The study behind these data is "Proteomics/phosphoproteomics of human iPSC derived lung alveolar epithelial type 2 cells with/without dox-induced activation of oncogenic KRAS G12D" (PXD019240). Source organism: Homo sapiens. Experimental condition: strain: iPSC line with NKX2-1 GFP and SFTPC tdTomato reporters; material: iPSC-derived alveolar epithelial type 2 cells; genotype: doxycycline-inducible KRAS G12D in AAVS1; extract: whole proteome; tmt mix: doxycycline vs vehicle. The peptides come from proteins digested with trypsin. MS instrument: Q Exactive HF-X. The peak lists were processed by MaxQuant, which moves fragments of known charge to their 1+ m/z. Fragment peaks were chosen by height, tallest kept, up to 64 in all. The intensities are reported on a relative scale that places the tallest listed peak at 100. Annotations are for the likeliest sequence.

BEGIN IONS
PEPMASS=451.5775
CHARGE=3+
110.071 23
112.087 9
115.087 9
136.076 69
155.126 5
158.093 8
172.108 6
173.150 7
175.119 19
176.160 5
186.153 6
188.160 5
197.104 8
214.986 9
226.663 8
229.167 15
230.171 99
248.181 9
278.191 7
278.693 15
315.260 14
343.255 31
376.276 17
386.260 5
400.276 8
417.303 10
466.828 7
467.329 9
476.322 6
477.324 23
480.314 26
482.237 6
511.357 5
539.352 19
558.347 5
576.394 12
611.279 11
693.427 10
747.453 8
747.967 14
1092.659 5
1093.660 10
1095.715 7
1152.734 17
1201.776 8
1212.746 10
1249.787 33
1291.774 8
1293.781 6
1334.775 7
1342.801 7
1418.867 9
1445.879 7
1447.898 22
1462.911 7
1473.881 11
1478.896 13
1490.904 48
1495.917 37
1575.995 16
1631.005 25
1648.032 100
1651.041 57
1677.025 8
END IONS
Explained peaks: imm(H) (110.071) | imm(R-NH3) (112.087) | imm(Y) (136.076) | y1-NH3 (158.093) | y1 (175.119) | whole tag (230.171) | a1 (315.260) | b1 (343.255) | b2 (480.314) | y4 (482.237) | y5 (611.279)
Top candidate: (tmt)-LHYVEGSYR
Confidence in the match: 98%
Mods: a TMT 6/10/11-plex tag on the N-terminus | Chemical formula: C59[13C]4H94N15[15N]O17 | Theoretical neutral mass: 1351.7087 Da | Precursor mass error: +1.4 ppm | Matched intensity: 30% | Cleavages seen: 5 of 8 | Precursor neutral mass: 1351.711 Da